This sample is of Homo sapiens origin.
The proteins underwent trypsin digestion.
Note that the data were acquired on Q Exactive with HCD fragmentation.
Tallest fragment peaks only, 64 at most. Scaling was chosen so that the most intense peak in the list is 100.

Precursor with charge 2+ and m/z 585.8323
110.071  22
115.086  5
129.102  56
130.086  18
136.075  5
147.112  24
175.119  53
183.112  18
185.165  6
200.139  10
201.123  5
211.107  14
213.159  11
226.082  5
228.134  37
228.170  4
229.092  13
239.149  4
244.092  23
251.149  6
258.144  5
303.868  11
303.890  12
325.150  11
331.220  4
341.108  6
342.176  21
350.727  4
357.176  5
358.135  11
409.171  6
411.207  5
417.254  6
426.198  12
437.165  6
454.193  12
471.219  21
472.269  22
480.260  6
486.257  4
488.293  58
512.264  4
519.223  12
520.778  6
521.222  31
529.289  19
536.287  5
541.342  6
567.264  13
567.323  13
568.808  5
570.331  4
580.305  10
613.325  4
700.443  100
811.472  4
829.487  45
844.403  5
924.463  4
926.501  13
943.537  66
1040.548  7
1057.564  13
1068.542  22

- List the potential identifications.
  LNNEIVANKR, probability 99%

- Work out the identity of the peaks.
  y6 700.44
y8 943.54
y4 488.29
y1 175.12
y7 829.49
b2 228.13
int. NE 244.09
y8++ 472.27
b3 342.18
b4 471.22
y9++ 529.29
b2-NH3 211.11
int. NN 229.09
y8-NH3 926.50
y9 1057.56
b4-NH3 454.19
int. IV 213.16
b3-NH3 325.15
int. NNE 358.14
a2 200.14
y9-NH3 1040.55
y3 417.25
int. IV-CO 185.17
y9-NH3++ 520.78
int. NE-H2O 226.08
int. NEI 357.18
y5-NH3 570.33
y7-H2O 811.47
y6++ 350.73

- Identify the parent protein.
  Leiomodin-3 (LMOD3, Q0VAK6), residues 123 to 132.